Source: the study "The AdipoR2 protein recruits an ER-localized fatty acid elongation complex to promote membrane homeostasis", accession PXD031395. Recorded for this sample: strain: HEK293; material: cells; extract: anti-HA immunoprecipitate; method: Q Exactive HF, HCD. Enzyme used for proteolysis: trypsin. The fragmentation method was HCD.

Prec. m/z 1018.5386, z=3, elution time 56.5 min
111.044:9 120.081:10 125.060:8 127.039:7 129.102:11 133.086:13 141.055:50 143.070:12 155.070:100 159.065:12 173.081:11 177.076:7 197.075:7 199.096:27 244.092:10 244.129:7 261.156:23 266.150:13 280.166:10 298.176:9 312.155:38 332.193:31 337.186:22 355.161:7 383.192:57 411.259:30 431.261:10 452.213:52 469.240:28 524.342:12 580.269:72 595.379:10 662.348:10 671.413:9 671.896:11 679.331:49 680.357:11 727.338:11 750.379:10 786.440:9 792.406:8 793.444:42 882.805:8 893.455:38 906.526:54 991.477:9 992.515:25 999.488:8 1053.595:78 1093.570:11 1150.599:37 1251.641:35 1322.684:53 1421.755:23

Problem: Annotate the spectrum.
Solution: 261.156 = y2; 332.193 = y3; 431.261 = y4; 679.331 = y6; 792.406 = y7; 893.455 = y8; 992.515 = y9; 1093.570 = y10; 1150.599 = y11; 1251.641 = y12; 1322.684 = y13; 1421.755 = y14; 312.155 = b3; 383.192 = b4; 680.357 = b7; 793.444 = b8; 906.526 = b9; 1053.595 = b10; 129.102 = y1-H2O; 244.129 = y2-NH3; 662.348 = b7-H2O; 244.092 = internal-DQ; 266.150 = internal-PPA; 280.166 = internal-PTV-H2O; 298.176 = internal-PTV; 337.186 = internal-PPAA; 355.161 = internal-PAAD; 411.259 = internal-PTVL; 452.213 = internal-PPAAD; 524.342 = internal-PTVLI; 580.269 = internal-PPAADQ; 671.413 = internal-PTVLIF; 120.081 = Imm-F

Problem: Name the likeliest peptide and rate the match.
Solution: DPVAPTVLIFPPAADQVATGTVTIVC[Methylthio]VANK
Match confidence: confident, 99%
Not ruled out: -

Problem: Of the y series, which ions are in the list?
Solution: y2, y3, y4, y6, y7, y8, y9, y10, y11, y12, y13 and y14.